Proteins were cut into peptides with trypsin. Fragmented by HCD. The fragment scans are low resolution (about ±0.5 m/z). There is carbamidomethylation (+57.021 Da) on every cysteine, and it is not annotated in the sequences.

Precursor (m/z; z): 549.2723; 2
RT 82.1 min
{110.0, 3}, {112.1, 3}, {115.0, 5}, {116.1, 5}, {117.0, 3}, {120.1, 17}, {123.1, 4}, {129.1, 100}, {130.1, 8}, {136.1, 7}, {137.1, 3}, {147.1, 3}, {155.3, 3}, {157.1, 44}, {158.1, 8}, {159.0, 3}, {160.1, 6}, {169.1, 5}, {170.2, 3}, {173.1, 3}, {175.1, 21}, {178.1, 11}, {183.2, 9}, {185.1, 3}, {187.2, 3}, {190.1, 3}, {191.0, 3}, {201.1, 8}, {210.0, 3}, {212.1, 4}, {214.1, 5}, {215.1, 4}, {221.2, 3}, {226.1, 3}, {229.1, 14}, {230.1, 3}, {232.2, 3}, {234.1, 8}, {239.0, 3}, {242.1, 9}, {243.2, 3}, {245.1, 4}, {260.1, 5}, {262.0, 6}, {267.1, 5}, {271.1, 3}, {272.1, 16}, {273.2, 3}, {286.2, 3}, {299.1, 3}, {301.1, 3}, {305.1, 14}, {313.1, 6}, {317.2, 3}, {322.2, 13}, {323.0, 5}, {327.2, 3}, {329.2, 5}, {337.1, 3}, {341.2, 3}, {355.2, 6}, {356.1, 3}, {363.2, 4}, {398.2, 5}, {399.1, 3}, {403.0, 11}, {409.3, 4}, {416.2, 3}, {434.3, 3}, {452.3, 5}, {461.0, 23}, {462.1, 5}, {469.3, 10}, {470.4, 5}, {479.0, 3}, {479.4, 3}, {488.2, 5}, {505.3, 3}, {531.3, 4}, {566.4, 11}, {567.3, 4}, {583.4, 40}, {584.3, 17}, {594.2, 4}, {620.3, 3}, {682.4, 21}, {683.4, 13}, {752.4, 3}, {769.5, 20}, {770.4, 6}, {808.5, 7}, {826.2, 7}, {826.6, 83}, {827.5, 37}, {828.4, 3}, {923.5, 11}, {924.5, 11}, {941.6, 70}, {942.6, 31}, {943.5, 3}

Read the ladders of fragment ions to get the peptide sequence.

Neutral precursor mass: 1096.530 Da, from m/z 549.2723 at charge 2+.

y series, C-terminal end first, starting from the mass of water plus a proton (19.018):
y1 175.1: +156.1 = R
y2 322.2: +147.1 = F
y3 469.3: +147.1 = F
y4 583.4: +114.1 = N
y5 682.4: +99.0 = V
y6 769.5: +87.1 = S
y7 826.6: +57.1 = G
y8 941.6: +115.0 = D
The gap from the last y ion to the whole peptide (MH+) is 155.9, which corresponds to a gap, perhaps R, or G + V

In the b series, reading runs from the N-terminus and begins at a proton (1.007):
b 157.1: +156.1 = a gap, perhaps R, or G + V
b 272.1: +115.0 = D
b 329.2: +57.1 = G
b 416.2: +87.0 = S
b 923.5: +507.3 = an unresolved gap
Subtract the last b ion from the whole peptide (MH+, less water): 156.0 = R

These singly charged ions give only part of the sequence: {156.1}DGSVNFFR.

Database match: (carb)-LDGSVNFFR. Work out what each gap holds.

(carb)-L accounts for the 156.1 gap (calc. 156.090).
Total: 1096.530 Da calculated, 1096.530 Da from the precursor.

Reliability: fairly high, 90%
Labelled peaks: 120.1: immonium F | 129.1: a_1 | 157.1: b_1 | 175.1: y_1 | 272.1: b_2 | 301.1: a_3 | 322.2: y_2 | 329.2: b_3 | 398.2: b_4-H2O | 416.2: b_4 | 452.3: y_3-NH3 | 469.3: y_3 | 566.4: y_4-NH3 | 567.3: y_4-NH3 iso1 | 583.4: y_4 | 584.3: y_4 iso1 | 682.4: y_5 | 752.4: y_6-NH3 | 769.5: y_6 | 770.4: y_6 iso1 | 808.5: y_7-H2O | 826.6: y_7 | 827.5: y_7 iso1 | 923.5: b_8 | 941.6: y_8 | 942.6: y_8 iso1